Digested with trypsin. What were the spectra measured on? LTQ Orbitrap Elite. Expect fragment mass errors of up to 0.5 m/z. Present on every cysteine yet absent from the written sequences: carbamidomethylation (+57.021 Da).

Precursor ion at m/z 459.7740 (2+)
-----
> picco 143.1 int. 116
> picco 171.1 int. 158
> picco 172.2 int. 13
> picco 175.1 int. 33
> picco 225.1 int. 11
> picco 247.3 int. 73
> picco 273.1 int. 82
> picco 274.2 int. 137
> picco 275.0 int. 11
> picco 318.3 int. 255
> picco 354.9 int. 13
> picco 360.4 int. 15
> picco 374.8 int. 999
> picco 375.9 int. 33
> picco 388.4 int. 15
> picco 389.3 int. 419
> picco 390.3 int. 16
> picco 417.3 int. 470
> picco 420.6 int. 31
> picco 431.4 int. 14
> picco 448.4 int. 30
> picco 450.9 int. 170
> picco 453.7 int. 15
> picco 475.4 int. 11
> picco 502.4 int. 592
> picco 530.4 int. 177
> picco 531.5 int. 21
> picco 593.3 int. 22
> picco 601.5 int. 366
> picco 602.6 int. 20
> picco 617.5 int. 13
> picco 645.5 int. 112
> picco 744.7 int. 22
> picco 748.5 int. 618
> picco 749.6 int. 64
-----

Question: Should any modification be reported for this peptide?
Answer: No, none to report.

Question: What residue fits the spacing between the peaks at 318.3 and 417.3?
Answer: A gap of 99.0 fits valine (V), residue mass 99.1.

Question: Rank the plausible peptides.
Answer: GIFVIDVR
Confidence in the match: firm

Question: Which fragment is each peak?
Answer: 143.1 [a2], 171.1 [b2], 175.1 [y1], 274.2 [y2], 318.3 [b3], 374.8 [y6(2+)], 389.3 [y3], 390.3 [y3 13C], 417.3 [b4], 450.9 [precursor-H2O(2+)], 502.4 [y4], 530.4 [b5], 531.5 [b5 13C], 601.5 [y5], 602.6 [y5 13C], 645.5 [b6], 744.7 [b7], 748.5 [y6], 749.6 [y6 13C]

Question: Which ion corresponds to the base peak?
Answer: m/z 374.8, ion y6(2+), the last 6 residues (FVIDVR), charge 2+.